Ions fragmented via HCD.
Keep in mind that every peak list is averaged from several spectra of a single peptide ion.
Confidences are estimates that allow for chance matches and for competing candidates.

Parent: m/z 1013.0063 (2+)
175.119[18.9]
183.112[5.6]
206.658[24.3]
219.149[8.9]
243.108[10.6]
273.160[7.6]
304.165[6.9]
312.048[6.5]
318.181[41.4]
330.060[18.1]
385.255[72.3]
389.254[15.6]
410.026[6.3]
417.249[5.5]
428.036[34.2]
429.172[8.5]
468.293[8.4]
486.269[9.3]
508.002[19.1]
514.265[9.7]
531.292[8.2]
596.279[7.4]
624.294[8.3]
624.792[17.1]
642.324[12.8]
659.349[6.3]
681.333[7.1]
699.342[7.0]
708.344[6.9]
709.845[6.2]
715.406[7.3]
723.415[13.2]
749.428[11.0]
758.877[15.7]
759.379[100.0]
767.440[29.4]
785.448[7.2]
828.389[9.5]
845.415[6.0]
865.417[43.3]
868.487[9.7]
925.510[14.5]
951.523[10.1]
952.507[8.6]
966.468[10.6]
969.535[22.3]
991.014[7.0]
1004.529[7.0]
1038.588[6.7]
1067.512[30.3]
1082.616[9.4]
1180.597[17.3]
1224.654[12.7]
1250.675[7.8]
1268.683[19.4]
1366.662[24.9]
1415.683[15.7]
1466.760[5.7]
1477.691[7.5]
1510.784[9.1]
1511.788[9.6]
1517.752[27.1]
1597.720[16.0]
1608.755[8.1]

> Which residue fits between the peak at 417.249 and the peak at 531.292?
It works out to 114.043, which fits asparagine (N) (residue mass 114.043).

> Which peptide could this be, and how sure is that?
{"LGFVNQGEITTPTTT(ph)PIR": 0.95}

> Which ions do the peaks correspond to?
- y1, 175.119
- NQ internal, 243.108
- GFV internal, 304.165
- b3, 318.181
- y3, 385.255
- a4, 389.254
- b4, 417.249
- NQGE internal, 429.172
- y4-H3PO4, 468.293
- b5-NH3, 514.265
- b5, 531.292
- b6-NH3, 642.324
- b6, 659.349
- b7-NH3, 699.342
- y7-H3PO4, 767.440
- b8-NH3, 828.389
- b8, 845.415
- y7, 865.417
- y8-H3PO4, 868.487
- y8, 966.468
- y9-H3PO4, 969.535
- y9, 1067.512
- y10-H3PO4, 1082.616
- y10, 1180.597
- y12-H3PO4, 1268.683
- y12, 1366.662
- y13-NH3, 1477.691
- y14-H3PO4, 1510.784
- y14-H3PO4 isotope, 1511.788
- y14, 1608.755